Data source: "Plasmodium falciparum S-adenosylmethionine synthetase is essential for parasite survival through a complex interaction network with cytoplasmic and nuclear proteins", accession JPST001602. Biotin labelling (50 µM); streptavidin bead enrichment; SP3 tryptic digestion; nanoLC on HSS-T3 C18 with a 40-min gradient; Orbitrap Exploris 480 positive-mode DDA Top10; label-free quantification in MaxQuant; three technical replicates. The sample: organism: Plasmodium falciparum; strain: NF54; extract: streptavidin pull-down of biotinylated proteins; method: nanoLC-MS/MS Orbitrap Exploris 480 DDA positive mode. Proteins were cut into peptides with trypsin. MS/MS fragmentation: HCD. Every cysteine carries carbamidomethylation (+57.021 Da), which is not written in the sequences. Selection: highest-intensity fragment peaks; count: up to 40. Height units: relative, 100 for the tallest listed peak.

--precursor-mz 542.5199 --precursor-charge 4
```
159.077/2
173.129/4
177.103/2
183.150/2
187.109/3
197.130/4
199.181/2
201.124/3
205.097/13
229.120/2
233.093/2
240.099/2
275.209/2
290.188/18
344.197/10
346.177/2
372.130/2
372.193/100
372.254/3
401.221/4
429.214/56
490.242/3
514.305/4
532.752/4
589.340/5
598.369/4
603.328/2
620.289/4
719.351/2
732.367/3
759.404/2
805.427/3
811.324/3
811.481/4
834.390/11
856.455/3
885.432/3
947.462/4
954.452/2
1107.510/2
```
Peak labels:
187.11	y3-NH3++
240.10	b2-H2O
275.21	y2
490.24	b4-H2O
603.33	b5-H2O
620.29	y5
719.35	y6
732.37	b6-H2O
834.39	y7
947.46	y8
1107.51	b11
Possible identities:
1. EQIHLEEGGGGLIDVDDDKK (0.90)
Modified residues: none; Molecular formula: C91H147N25O36; Calculated mass: 2166.0441 Da; Intensity explained: 13%; Backbone bonds with an ion: 6 of 19; Measured neutral mass: 2166.050 Da; Residues whose order the peaks leave open: E1-G11